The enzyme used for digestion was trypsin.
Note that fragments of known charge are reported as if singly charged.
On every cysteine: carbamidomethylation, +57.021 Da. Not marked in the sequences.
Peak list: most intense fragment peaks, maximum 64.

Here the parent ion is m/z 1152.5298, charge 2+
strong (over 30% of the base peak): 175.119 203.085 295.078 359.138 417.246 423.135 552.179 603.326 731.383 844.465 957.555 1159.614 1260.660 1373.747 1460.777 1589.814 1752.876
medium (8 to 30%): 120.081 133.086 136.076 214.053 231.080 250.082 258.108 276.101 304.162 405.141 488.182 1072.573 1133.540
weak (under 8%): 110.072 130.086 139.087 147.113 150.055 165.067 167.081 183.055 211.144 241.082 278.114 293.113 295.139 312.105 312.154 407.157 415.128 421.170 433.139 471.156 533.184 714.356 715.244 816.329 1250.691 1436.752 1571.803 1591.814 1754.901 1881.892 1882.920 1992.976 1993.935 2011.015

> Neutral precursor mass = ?
2303.045 Da, calculated as (m/z − 1.00728) × 2.

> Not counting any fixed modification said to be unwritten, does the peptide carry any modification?
Yes, record oxidation on M1 and oxidation on M2.

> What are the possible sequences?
{"M[+15.9949]M[+15.9949]QEYESLTSDLLQWIER": 0.99}

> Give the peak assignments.
  1260.660 y10
  295.078 b2
  175.119 y1
  957.555 y7
  1589.814 y13
  1752.876 y14
  1460.777 y12
  359.138 b3-CH4SO
  1159.614 y9
  552.179 b4
  1373.747 y11
  603.326 y4
  731.383 y5
  417.246 y3
  844.465 y6
  423.135 b3
  304.162 y2
  1072.573 y8
  258.108 internal-QE
  231.080 b2-CH4SO
  136.076 immonium Y
  488.182 b4-CH4SO
  405.141 internal-M[+15.9949]QE
  276.101 internal-M[+15.9949]Q
  1571.803 y13-H2O
  715.244 b5
  1992.976 y16-NH3
  293.113 internal-EY
  714.356 y5-NH3
  421.170 internal-QEY